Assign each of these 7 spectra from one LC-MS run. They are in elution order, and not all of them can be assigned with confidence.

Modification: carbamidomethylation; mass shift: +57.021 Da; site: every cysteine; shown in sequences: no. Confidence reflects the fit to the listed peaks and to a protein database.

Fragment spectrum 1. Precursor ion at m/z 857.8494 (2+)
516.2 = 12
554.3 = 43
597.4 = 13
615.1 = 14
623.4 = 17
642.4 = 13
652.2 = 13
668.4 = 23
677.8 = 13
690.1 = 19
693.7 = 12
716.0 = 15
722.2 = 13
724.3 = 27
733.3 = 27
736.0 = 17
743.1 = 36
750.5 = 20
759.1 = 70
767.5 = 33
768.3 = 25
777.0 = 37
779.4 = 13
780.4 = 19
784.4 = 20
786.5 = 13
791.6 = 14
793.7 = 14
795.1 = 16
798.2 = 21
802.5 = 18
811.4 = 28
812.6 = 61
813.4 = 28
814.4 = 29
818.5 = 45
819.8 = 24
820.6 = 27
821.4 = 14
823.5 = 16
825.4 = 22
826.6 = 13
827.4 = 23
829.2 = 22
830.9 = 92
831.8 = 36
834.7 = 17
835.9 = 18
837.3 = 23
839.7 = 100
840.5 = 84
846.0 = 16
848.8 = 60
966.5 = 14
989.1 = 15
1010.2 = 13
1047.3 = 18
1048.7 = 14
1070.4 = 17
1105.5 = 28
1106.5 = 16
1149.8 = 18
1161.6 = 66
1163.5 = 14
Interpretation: SGQSSYGQHSSGSSQSSG, near certain, 99%
What each peak is:
516.2 = 12 (unassigned)
554.3 = 43 (unassigned)
597.4 = 13 (unassigned)
615.1 = 14 (unassigned)
623.4 = 17 (unassigned)
642.4 = 13 (unassigned)
652.2 = 13 (unassigned)
668.4 = 23 (unassigned)
677.8 = 13 (unassigned)
690.1 = 19 (unassigned)
693.7 = 12 (unassigned)
716.0 = 15 (unassigned)
722.2 = 13 (unassigned)
724.3 = 27 (unassigned)
733.3 = 27 (unassigned)
736.0 = 17 (unassigned)
743.1 = 36 (unassigned)
750.5 = 20 (unassigned)
759.1 = 70 (unassigned)
767.5 = 33 (unassigned)
768.3 = 25 (unassigned)
777.0 = 37 (b16(2+) or y16-H2O(2+))
779.4 = 13 (unassigned)
780.4 = 19 (unassigned)
784.4 = 20 (unassigned)
786.5 = 13 (unassigned)
791.6 = 14 (unassigned)
793.7 = 14 (unassigned)
795.1 = 16 (b8)
798.2 = 21 (unassigned)
802.5 = 18 (unassigned)
811.4 = 28 (unassigned)
812.6 = 61 (unassigned)
813.4 = 28 (unassigned)
814.4 = 29 (unassigned)
818.5 = 45 (unassigned)
819.8 = 24 (unassigned)
820.6 = 27 (unassigned)
821.4 = 14 (unassigned)
823.5 = 16 (unassigned)
825.4 = 22 (unassigned)
826.6 = 13 (unassigned)
827.4 = 23 (unassigned)
829.2 = 22 (unassigned)
830.9 = 92 (unassigned)
831.8 = 36 (unassigned)
834.7 = 17 (unassigned)
835.9 = 18 (unassigned)
837.3 = 23 (unassigned)
839.7 = 100 (unassigned)
840.5 = 84 (unassigned)
846.0 = 16 (unassigned)
848.8 = 60 (parent-H2O(2+))
966.5 = 14 (unassigned)
989.1 = 15 (unassigned)
1010.2 = 13 (unassigned)
1047.3 = 18 (unassigned)
1048.7 = 14 (unassigned)
1070.4 = 17 (unassigned)
1105.5 = 28 (y12)
1106.5 = 16 (unassigned)
1149.8 = 18 (unassigned)
1161.6 = 66 (unassigned)
1163.5 = 14 (b12)

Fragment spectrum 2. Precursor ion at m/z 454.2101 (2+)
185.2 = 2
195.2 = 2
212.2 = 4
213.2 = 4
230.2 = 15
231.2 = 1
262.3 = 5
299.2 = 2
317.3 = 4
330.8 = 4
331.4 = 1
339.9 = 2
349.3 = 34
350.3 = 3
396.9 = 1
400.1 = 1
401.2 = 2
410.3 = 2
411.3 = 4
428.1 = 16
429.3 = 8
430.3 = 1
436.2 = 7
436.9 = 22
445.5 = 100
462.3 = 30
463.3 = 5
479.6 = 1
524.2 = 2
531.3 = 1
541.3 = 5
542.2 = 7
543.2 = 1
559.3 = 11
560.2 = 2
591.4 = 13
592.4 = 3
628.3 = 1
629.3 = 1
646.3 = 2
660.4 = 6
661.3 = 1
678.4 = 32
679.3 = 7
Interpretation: N(deam)NSEISSR, toss-up, 55%; else NN(deam)SEISSR, toss-up, 45%
What each peak is for the first candidate:
185.2 = 2 (unassigned)
195.2 = 2 (unassigned)
212.2 = 4 (b2-H2O)
213.2 = 4 (unassigned)
230.2 = 15 (b2)
231.2 = 1 (unassigned)
262.3 = 5 (y2)
299.2 = 2 (unassigned)
317.3 = 4 (b3)
330.8 = 4 (unassigned)
331.4 = 1 (unassigned)
339.9 = 2 (unassigned)
349.3 = 34 (y3)
350.3 = 3 (y3 isotope)
396.9 = 1 (unassigned)
400.1 = 1 (unassigned)
401.2 = 2 (unassigned)
410.3 = 2 (unassigned)
411.3 = 4 (unassigned)
428.1 = 16 (b4-H2O)
429.3 = 8 (unassigned)
430.3 = 1 (unassigned)
436.2 = 7 (unassigned)
436.9 = 22 (unassigned)
445.5 = 100 (parent-H2O(2+))
462.3 = 30 (y4)
463.3 = 5 (y4 isotope)
479.6 = 1 (unassigned)
524.2 = 2 (unassigned)
531.3 = 1 (unassigned)
541.3 = 5 (b5-H2O)
542.2 = 7 (b5-NH3)
543.2 = 1 (b5-NH3 isotope)
559.3 = 11 (b5)
560.2 = 2 (b5 isotope)
591.4 = 13 (y5)
592.4 = 3 (y5 isotope)
628.3 = 1 (unassigned)
629.3 = 1 (unassigned)
646.3 = 2 (b6)
660.4 = 6 (y6-H2O)
661.3 = 1 (y6-H2O isotope)
678.4 = 32 (y6)
679.3 = 7 (y6 isotope)

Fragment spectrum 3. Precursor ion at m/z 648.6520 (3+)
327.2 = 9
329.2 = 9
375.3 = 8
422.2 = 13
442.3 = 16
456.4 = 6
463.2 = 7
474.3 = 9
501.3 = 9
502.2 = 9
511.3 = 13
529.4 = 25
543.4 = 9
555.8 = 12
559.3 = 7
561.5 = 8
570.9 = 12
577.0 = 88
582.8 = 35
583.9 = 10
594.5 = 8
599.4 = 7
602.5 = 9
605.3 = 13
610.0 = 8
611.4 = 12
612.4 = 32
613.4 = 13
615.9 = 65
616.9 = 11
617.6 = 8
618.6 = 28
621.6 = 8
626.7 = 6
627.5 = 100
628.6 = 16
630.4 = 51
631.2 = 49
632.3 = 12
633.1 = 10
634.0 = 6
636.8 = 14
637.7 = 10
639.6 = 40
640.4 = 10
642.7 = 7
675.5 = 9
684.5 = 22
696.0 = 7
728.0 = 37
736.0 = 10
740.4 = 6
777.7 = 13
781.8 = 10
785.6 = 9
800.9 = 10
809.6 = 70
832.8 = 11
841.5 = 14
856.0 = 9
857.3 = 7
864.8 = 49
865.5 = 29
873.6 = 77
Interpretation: VVQYSHSQM(ox)QEHVSLR, near certain, 99%
What each peak is:
327.2 = 9 (b3)
329.2 = 9 (unassigned)
375.3 = 8 (y3)
422.2 = 13 (unassigned)
442.3 = 16 (unassigned)
456.4 = 6 (unassigned)
463.2 = 7 (unassigned)
474.3 = 9 (y4)
501.3 = 9 (unassigned)
502.2 = 9 (unassigned)
511.3 = 13 (unassigned)
529.4 = 25 (unassigned)
543.4 = 9 (unassigned)
555.8 = 12 (unassigned)
559.3 = 7 (b5-H2O)
561.5 = 8 (unassigned)
570.9 = 12 (unassigned)
577.0 = 88 (unassigned)
582.8 = 35 (y14(3+))
583.9 = 10 (unassigned)
594.5 = 8 (unassigned)
599.4 = 7 (unassigned)
602.5 = 9 (unassigned)
605.3 = 13 (unassigned)
610.0 = 8 (unassigned)
611.4 = 12 (y5)
612.4 = 32 (unassigned)
613.4 = 13 (unassigned)
615.9 = 65 (y10(2+) or y15(3+))
616.9 = 11 (unassigned)
617.6 = 8 (unassigned)
618.6 = 28 (unassigned)
621.6 = 8 (unassigned)
626.7 = 6 (unassigned)
627.5 = 100 (unassigned)
628.6 = 16 (unassigned)
630.4 = 51 (unassigned)
631.2 = 49 (unassigned)
632.3 = 12 (unassigned)
633.1 = 10 (unassigned)
634.0 = 6 (unassigned)
636.8 = 14 (unassigned)
637.7 = 10 (unassigned)
639.6 = 40 (unassigned)
640.4 = 10 (unassigned)
642.7 = 7 (parent-H2O(3+))
675.5 = 9 (unassigned)
684.5 = 22 (y11(2+))
696.0 = 7 (unassigned)
728.0 = 37 (y12(2+))
736.0 = 10 (b12(2+))
740.4 = 6 (y6)
777.7 = 13 (unassigned)
781.8 = 10 (unassigned)
785.6 = 9 (b13(2+))
800.9 = 10 (unassigned)
809.6 = 70 (y13(2+))
832.8 = 11 (unassigned)
841.5 = 14 (unassigned)
856.0 = 9 (unassigned)
857.3 = 7 (unassigned)
864.8 = 49 (unassigned)
865.5 = 29 (unassigned)
873.6 = 77 (y14(2+))

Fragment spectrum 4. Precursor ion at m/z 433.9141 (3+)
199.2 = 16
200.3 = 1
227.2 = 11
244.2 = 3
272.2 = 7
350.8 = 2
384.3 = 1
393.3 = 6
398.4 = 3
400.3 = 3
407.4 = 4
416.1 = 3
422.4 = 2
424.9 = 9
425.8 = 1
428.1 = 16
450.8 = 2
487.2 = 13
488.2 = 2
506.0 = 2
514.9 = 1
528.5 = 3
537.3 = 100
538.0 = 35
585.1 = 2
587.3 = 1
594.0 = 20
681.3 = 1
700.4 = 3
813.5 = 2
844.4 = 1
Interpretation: IITKEN(deam)ISQPR, near certain, 98%
What each peak is:
199.2 = 16 (a2)
200.3 = 1 (unassigned)
227.2 = 11 (b2)
244.2 = 3 (y4(2+))
272.2 = 7 (y2)
350.8 = 2 (unassigned)
384.3 = 1 (unassigned)
393.3 = 6 (unassigned)
398.4 = 3 (b7-H2O(2+))
400.3 = 3 (y3)
407.4 = 4 (b7(2+))
416.1 = 3 (unassigned)
422.4 = 2 (unassigned)
424.9 = 9 (unassigned)
425.8 = 1 (unassigned)
428.1 = 16 (parent-H2O(3+))
450.8 = 2 (unassigned)
487.2 = 13 (y4 or y8(2+))
488.2 = 2 (unassigned)
506.0 = 2 (b9-H2O(2+))
514.9 = 1 (unassigned)
528.5 = 3 (unassigned)
537.3 = 100 (y9(2+))
538.0 = 35 (unassigned)
585.1 = 2 (unassigned)
587.3 = 1 (unassigned)
594.0 = 20 (y10(2+))
681.3 = 1 (unassigned)
700.4 = 3 (b6)
813.5 = 2 (b7)
844.4 = 1 (y7)

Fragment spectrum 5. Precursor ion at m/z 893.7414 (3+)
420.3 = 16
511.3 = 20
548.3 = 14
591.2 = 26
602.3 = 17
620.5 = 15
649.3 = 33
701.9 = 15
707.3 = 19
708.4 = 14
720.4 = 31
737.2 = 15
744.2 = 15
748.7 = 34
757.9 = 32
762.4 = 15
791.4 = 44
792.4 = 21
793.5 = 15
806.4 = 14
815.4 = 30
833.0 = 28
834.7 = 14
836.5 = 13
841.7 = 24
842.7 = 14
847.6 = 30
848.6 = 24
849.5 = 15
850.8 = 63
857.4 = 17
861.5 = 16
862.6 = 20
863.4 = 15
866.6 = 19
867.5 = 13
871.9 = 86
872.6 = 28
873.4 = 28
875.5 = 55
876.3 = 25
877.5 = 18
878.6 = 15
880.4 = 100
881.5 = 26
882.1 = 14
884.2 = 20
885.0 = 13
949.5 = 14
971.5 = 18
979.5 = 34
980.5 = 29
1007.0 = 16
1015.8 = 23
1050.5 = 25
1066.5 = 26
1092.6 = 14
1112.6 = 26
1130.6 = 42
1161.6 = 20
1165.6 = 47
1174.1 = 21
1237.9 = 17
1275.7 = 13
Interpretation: TM(ox)NTRTEEIFYYYDTNTGKEGK via the M+2 peak, toss-up, 50%
What each peak is:
420.3 = 16 (unassigned)
511.3 = 20 (unassigned)
548.3 = 14 (unassigned)
591.2 = 26 (unassigned)
602.3 = 17 (b5-H2O or y6-NH3)
620.5 = 15 (b5 or b10(2+))
649.3 = 33 (unassigned)
701.9 = 15 (b11(2+))
707.3 = 19 (unassigned)
708.4 = 14 (unassigned)
720.4 = 31 (unassigned)
737.2 = 15 (unassigned)
744.2 = 15 (unassigned)
748.7 = 34 (unassigned)
757.9 = 32 (unassigned)
762.4 = 15 (unassigned)
791.4 = 44 (unassigned)
792.4 = 21 (unassigned)
793.5 = 15 (unassigned)
806.4 = 14 (unassigned)
815.4 = 30 (unassigned)
833.0 = 28 (unassigned)
834.7 = 14 (unassigned)
836.5 = 13 (unassigned)
841.7 = 24 (unassigned)
842.7 = 14 (unassigned)
847.6 = 30 (unassigned)
848.6 = 24 (unassigned)
849.5 = 15 (unassigned)
850.8 = 63 (unassigned)
857.4 = 17 (unassigned)
861.5 = 16 (unassigned)
862.6 = 20 (unassigned)
863.4 = 15 (unassigned)
866.6 = 19 (unassigned)
867.5 = 13 (unassigned)
871.9 = 86 (unassigned)
872.6 = 28 (unassigned)
873.4 = 28 (unassigned)
875.5 = 55 (unassigned)
876.3 = 25 (unassigned)
877.5 = 18 (unassigned)
878.6 = 15 (unassigned)
880.4 = 100 (unassigned)
881.5 = 26 (unassigned)
882.1 = 14 (unassigned)
884.2 = 20 (unassigned)
885.0 = 13 (unassigned)
949.5 = 14 (y9)
971.5 = 18 (unassigned)
979.5 = 34 (b8)
980.5 = 29 (unassigned)
1007.0 = 16 (unassigned)
1015.8 = 23 (unassigned)
1050.5 = 25 (unassigned)
1066.5 = 26 (unassigned)
1092.6 = 14 (b9)
1112.6 = 26 (y10)
1130.6 = 42 (unassigned)
1161.6 = 20 (unassigned)
1165.6 = 47 (unassigned)
1174.1 = 21 (unassigned)
1237.9 = 17 (b20(2+))
1275.7 = 13 (y11)

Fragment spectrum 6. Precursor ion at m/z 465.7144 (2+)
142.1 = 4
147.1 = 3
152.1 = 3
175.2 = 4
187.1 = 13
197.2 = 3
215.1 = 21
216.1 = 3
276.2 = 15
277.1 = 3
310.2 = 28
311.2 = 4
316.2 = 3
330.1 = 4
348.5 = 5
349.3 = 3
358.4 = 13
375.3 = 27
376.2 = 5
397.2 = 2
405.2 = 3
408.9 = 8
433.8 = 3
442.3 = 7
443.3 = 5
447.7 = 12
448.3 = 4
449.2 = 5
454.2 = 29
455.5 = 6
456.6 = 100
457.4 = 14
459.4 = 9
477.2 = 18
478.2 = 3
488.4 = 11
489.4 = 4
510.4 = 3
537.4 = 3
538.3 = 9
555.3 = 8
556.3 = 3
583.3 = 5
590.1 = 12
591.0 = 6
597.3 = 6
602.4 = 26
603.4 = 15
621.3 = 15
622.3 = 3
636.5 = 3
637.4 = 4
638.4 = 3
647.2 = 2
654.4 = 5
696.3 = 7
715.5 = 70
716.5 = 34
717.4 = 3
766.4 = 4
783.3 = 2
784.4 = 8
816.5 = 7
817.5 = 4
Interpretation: FSIEGSYQ, near certain, 99%
What each peak is:
142.1 = 4 (unassigned)
147.1 = 3 (y1)
152.1 = 3 (unassigned)
175.2 = 4 (unassigned)
187.1 = 13 (unassigned)
197.2 = 3 (unassigned)
215.1 = 21 (unassigned)
216.1 = 3 (unassigned)
276.2 = 15 (unassigned)
277.1 = 3 (unassigned)
310.2 = 28 (y2)
311.2 = 4 (unassigned)
316.2 = 3 (unassigned)
330.1 = 4 (unassigned)
348.5 = 5 (unassigned)
349.3 = 3 (unassigned)
358.4 = 13 (unassigned)
375.3 = 27 (unassigned)
376.2 = 5 (unassigned)
397.2 = 2 (y3)
405.2 = 3 (unassigned)
408.9 = 8 (unassigned)
433.8 = 3 (unassigned)
442.3 = 7 (unassigned)
443.3 = 5 (unassigned)
447.7 = 12 (unassigned)
448.3 = 4 (unassigned)
449.2 = 5 (a4)
454.2 = 29 (y4)
455.5 = 6 (unassigned)
456.6 = 100 (parent-H2O(2+))
457.4 = 14 (unassigned)
459.4 = 9 (unassigned)
477.2 = 18 (b4)
478.2 = 3 (b4 isotope)
488.4 = 11 (unassigned)
489.4 = 4 (unassigned)
510.4 = 3 (unassigned)
537.4 = 3 (unassigned)
538.3 = 9 (unassigned)
555.3 = 8 (unassigned)
556.3 = 3 (unassigned)
583.3 = 5 (y5)
590.1 = 12 (unassigned)
591.0 = 6 (unassigned)
597.3 = 6 (unassigned)
602.4 = 26 (unassigned)
603.4 = 15 (unassigned)
621.3 = 15 (b6)
622.3 = 3 (b6 isotope)
636.5 = 3 (unassigned)
637.4 = 4 (unassigned)
638.4 = 3 (unassigned)
647.2 = 2 (unassigned)
654.4 = 5 (unassigned)
696.3 = 7 (y6)
715.5 = 70 (unassigned)
716.5 = 34 (unassigned)
717.4 = 3 (unassigned)
766.4 = 4 (unassigned)
783.3 = 2 (y7)
784.4 = 8 (b7)
816.5 = 7 (unassigned)
817.5 = 4 (unassigned)

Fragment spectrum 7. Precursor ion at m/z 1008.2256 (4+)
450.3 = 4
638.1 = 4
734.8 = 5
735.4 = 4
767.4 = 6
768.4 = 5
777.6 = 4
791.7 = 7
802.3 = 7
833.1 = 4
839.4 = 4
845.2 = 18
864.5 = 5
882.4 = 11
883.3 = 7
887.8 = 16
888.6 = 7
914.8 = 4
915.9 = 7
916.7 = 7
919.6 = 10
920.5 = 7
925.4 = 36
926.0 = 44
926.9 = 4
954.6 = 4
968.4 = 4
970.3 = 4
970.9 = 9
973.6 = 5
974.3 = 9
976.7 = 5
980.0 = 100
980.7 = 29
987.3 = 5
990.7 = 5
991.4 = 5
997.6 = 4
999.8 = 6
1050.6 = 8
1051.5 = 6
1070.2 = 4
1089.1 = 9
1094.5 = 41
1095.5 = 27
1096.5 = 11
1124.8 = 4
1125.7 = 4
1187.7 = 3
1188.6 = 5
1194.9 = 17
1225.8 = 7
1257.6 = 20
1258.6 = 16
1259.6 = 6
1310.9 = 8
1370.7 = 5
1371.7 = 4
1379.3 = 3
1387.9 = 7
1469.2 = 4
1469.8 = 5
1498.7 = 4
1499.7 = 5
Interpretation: NLASRPYTFHSHGITYYKEHEGAIYPDN(deam)TTDFQR, likely, 80%
What each peak is:
450.3 = 4 (y3)
638.1 = 4 (unassigned)
734.8 = 5 (unassigned)
735.4 = 4 (unassigned)
767.4 = 6 (y6)
768.4 = 5 (unassigned)
777.6 = 4 (unassigned)
791.7 = 7 (unassigned)
802.3 = 7 (unassigned)
833.1 = 4 (unassigned)
839.4 = 4 (unassigned)
845.2 = 18 (b21(3+))
864.5 = 5 (y7-H2O)
882.4 = 11 (y7)
883.3 = 7 (y7 isotope)
887.8 = 16 (b23(3+))
888.6 = 7 (unassigned)
914.8 = 4 (unassigned)
915.9 = 7 (unassigned)
916.7 = 7 (unassigned)
919.6 = 10 (unassigned)
920.5 = 7 (unassigned)
925.4 = 36 (b24(3+))
926.0 = 44 (unassigned)
926.9 = 4 (unassigned)
954.6 = 4 (unassigned)
968.4 = 4 (unassigned)
970.3 = 4 (unassigned)
970.9 = 9 (unassigned)
973.6 = 5 (unassigned)
974.3 = 9 (unassigned)
976.7 = 5 (unassigned)
980.0 = 100 (unassigned)
980.7 = 29 (unassigned)
987.3 = 5 (unassigned)
990.7 = 5 (unassigned)
991.4 = 5 (unassigned)
997.6 = 4 (y8)
999.8 = 6 (unassigned)
1050.6 = 8 (b9)
1051.5 = 6 (b9 isotope)
1070.2 = 4 (unassigned)
1089.1 = 9 (unassigned)
1094.5 = 41 (y9)
1095.5 = 27 (y9 isotope)
1096.5 = 11 (unassigned)
1124.8 = 4 (unassigned)
1125.7 = 4 (unassigned)
1187.7 = 3 (b10)
1188.6 = 5 (unassigned)
1194.9 = 17 (unassigned)
1225.8 = 7 (unassigned)
1257.6 = 20 (y10)
1258.6 = 16 (y10 isotope)
1259.6 = 6 (unassigned)
1310.9 = 8 (unassigned)
1370.7 = 5 (y11)
1371.7 = 4 (y11 isotope)
1379.3 = 3 (unassigned)
1387.9 = 7 (unassigned)
1469.2 = 4 (unassigned)
1469.8 = 5 (unassigned)
1498.7 = 4 (y13)
1499.7 = 5 (unassigned)

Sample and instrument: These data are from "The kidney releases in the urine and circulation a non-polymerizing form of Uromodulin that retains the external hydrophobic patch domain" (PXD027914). The specimen is from Homo sapiens. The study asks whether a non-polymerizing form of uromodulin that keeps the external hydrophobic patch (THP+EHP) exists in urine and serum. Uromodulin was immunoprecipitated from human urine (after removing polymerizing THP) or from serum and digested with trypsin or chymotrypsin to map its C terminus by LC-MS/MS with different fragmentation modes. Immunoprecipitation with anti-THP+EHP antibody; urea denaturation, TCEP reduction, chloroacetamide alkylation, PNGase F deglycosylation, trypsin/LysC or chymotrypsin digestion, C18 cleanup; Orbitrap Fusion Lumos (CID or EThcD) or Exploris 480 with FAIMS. Conditions of this sample: method: Orbitrap Fusion Lumos, trypsin digest, CID. The protease used was trypsin. Fragmentation method: CID. The fragment scans are low resolution (about ±0.5 m/z).